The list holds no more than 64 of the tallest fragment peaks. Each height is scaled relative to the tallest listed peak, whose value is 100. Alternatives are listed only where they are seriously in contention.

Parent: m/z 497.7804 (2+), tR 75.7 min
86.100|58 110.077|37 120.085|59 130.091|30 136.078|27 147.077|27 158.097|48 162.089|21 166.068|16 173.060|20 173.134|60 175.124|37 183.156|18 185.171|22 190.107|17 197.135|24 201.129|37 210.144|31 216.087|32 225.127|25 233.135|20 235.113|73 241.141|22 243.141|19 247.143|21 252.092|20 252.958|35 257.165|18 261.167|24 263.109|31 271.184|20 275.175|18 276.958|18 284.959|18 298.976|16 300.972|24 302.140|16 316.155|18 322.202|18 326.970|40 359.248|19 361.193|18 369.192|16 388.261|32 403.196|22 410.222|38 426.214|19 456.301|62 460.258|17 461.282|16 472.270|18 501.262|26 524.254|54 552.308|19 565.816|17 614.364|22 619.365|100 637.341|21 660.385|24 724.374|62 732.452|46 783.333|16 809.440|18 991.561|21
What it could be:
* DFIYPAIR, near certain
Molecular formula: C48H71N11O12 | Calculated mass: 993.5284 Da | Precursor mass error: +18.0 ppm | Backbone bonds with an ion: 5 of 7 | Order taken from the database: D1-F2, A6-I7
Ion assignments: 86.100 immonium L/I, 120.085 immonium F, 136.078 immonium Y, 158.097 y1-NH3, 175.124 y1, 235.113 a2, 263.109 b2, 271.184 y2-NH3, 359.248 y3, 456.301 y4, 619.365 y5, 732.452 y6

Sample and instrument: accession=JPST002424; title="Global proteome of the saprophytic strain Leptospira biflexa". Conditions of this sample: organism: Leptospira biflexa; strain: serovar Patoc strain Patoc 1 (Paris); fraction: gel section 9. Digest: trypsin. MS/MS acquired on Q Exactive.